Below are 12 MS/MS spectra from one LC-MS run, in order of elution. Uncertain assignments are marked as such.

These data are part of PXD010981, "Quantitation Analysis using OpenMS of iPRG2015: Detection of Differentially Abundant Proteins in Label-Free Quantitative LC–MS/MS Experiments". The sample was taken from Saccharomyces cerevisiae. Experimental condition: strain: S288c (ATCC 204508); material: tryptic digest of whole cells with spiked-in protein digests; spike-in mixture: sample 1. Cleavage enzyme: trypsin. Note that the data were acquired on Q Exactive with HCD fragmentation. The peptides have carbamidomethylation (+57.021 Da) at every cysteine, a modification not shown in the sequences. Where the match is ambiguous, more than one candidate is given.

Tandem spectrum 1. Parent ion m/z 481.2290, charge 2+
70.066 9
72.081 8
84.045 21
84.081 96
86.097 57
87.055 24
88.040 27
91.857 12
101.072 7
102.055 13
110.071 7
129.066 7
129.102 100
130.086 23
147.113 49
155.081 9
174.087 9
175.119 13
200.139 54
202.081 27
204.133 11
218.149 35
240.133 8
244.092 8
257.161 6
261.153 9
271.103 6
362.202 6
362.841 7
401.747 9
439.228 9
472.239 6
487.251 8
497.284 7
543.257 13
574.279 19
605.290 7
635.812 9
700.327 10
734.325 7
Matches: no reliable match

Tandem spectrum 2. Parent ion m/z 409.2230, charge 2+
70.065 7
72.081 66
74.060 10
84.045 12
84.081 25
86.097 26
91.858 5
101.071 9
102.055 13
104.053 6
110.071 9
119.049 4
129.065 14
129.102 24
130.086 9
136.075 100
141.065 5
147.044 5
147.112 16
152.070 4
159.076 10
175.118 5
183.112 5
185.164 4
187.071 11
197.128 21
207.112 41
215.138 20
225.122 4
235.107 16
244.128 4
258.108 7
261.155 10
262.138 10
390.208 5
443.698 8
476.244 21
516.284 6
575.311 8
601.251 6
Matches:
- EIVSQNK (fairly confident, 85%)
- another sequence or form (doubtful, 15%)
Modifications: none
Precursor mass error: -3.3 ppm
Share of listed intensity explained: 45%
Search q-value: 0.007
Fragment assignments:
ion	m/z
imm. V	72.081
imm. E-H2O	84.045
imm. K-NH3	84.081
imm. L/I	86.097
imm. Q	101.071
a(1)	102.055
y(1)-H2O	129.102
y(1)-NH3	130.086
y(1)	147.112
a(2)	215.138
b(2)-H2O	225.122
y(2)-NH3	244.128
y(2)	261.155
y(4)	476.244
y(5)	575.311

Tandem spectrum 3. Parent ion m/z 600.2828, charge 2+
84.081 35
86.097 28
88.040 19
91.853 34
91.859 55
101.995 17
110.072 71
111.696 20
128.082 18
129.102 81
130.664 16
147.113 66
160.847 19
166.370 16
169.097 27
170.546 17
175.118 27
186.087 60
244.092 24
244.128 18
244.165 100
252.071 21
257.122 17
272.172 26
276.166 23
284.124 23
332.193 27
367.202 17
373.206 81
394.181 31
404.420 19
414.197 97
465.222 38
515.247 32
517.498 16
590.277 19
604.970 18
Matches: not identified

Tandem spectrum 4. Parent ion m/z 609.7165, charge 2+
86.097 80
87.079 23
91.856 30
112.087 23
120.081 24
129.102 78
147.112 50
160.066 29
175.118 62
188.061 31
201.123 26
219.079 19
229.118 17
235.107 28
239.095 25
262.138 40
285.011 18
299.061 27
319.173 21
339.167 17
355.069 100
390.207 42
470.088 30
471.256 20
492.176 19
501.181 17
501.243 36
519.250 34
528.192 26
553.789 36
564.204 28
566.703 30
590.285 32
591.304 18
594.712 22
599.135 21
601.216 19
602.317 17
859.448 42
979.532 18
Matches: unidentified

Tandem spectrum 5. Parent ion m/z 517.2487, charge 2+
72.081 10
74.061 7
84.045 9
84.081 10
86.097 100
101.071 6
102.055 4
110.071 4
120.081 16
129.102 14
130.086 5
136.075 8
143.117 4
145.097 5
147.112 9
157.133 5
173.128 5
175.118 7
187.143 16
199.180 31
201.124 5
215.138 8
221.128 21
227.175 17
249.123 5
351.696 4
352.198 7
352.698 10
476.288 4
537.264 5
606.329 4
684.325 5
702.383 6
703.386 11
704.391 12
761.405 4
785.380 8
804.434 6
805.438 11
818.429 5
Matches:
- TFTFSTSSR (leaning, 80%)
- another sequence or form (doubtful, 20%)
Fragment assignments:
ion	m/z
a(1)	74.061
imm. F	120.081
y(1)	175.118
a(2)	221.128
b(2)	249.123
y(5)	537.264
y(6)	684.325
y(7)	785.380

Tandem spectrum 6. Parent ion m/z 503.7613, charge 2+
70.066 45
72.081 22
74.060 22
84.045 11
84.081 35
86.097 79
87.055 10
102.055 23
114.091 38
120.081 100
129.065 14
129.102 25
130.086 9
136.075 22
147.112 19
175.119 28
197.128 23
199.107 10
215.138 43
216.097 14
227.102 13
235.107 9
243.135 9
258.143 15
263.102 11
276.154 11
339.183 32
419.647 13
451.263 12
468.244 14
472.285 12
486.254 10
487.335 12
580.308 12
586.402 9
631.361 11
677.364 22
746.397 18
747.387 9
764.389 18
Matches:
- EISPEYLR (leaning, 80%)
- another sequence or form (doubtful, 20%)
Fragment assignments:
ion	m/z
imm. P	70.066
imm. E-H2O	84.045
imm. L/I	86.097
a(1)	102.055
imm. Y	136.075
y(1)	175.119
int PE-CO	199.107
a(2)	215.138
int PE	227.102
b(2)	243.135
y(5)(2+)	339.183
y(3)	451.263
y(4)	580.308
y(5)	677.364
y(6)-H2O	746.397
y(6)	764.389

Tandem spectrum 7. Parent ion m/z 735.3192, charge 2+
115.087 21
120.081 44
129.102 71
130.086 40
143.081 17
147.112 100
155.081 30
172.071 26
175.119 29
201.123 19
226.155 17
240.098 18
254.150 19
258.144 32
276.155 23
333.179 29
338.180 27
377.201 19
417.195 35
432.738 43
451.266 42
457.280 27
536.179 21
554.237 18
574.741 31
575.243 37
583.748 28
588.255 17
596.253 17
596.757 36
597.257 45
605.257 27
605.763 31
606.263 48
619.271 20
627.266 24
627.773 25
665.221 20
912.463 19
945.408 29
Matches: unknown

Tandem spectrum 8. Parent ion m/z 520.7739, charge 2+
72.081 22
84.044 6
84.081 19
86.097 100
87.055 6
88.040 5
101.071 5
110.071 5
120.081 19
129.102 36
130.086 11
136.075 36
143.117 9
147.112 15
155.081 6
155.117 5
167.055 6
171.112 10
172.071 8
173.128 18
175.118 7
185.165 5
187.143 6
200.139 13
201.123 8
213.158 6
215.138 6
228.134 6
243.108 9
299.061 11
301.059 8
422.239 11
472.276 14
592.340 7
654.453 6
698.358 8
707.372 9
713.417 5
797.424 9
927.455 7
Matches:
- LGYDAVFQK (fairly confident, 95%)
Modifications: none
Precursor mass error: -0.6 ppm
Share of listed intensity explained: 64%
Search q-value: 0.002
Fragment assignments:
ion	m/z
imm. V	72.081
imm. Q-NH3	84.044
imm. K-NH3	84.081
imm. L/I	86.097
imm. D	88.040
imm. Q	101.071
imm. F	120.081
y(1)-H2O	129.102
y(1)-NH3	130.086
imm. Y	136.075
a(2)	143.117
y(1)	147.112
b(2)	171.112
y(3)	422.239
y(5)	592.340
y(6)	707.372
y(8)	927.455

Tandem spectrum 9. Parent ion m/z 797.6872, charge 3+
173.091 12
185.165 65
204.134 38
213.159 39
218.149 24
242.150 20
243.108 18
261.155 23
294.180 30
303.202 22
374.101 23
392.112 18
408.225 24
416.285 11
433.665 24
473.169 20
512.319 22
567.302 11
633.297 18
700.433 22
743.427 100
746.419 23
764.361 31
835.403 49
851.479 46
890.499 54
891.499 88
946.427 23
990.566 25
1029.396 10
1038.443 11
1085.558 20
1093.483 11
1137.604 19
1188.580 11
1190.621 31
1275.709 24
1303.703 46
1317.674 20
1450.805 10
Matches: none found

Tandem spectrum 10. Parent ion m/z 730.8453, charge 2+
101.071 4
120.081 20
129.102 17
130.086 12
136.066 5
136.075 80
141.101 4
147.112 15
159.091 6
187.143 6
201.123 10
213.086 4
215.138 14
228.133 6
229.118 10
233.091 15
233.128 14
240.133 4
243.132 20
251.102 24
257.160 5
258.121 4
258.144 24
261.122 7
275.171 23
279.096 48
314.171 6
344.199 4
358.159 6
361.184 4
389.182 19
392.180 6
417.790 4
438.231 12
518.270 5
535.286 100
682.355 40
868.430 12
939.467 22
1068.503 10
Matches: unassigned
A peptide near this m/z would explain some peaks: YDLEAWFPYQK, 2+, precursor 730.35. Ions: y(1) 147.112, y(2) 275.171, b(2) 279.096, b(3) 392.180, y(3) 438.231, y(4) 535.286, y(5) 682.355, y(6) 868.430, y(7) 939.467

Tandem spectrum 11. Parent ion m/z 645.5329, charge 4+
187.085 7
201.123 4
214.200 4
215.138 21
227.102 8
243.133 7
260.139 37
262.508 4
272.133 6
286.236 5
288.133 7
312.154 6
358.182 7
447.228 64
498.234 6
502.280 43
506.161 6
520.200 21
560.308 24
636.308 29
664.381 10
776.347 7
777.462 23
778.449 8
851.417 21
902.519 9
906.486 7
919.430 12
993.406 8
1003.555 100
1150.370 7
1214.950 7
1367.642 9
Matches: unknown

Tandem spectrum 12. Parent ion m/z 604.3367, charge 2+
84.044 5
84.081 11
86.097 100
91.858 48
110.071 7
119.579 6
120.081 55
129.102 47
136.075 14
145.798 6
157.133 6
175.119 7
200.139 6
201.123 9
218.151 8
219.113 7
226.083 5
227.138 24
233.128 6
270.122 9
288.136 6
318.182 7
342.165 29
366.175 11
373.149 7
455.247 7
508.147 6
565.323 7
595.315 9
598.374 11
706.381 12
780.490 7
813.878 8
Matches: unidentified